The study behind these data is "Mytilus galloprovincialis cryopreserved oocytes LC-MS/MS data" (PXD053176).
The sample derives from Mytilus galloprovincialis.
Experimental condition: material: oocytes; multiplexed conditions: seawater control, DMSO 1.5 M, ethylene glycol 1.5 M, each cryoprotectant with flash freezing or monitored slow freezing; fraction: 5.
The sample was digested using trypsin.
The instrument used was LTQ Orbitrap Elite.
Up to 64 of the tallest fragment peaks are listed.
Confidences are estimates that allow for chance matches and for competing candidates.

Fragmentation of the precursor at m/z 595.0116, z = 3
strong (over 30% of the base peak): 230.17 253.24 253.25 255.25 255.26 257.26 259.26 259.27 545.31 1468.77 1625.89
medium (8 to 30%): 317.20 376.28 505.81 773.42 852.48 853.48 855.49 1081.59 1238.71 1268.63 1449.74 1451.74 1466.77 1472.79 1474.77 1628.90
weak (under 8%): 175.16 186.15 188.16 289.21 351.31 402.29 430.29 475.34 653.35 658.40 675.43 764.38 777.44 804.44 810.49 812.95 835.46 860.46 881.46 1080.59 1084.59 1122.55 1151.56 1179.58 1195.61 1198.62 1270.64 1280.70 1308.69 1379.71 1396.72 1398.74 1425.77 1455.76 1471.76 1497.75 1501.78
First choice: [TMT6plex]-SLDLDSIIAEVK[TMT6plex] plus a sodium ion in place of a proton (+21.982 Da), site not determined (possible)
Precursor neutral mass: 1782.013 Da
Peak identities:
- intact tag, 230.17
- b3, 545.31
- b5, 773.42
- y1, 376.28
- b1, 317.20
- y9, 1238.71
- y7++, 505.81
- y2, 475.34
- b10, 1308.69
- a10, 1280.70
- b6, 860.46
- y5, 810.49
- a2, 402.29
- a1, 289.21
- b2, 430.29
- b4, 658.40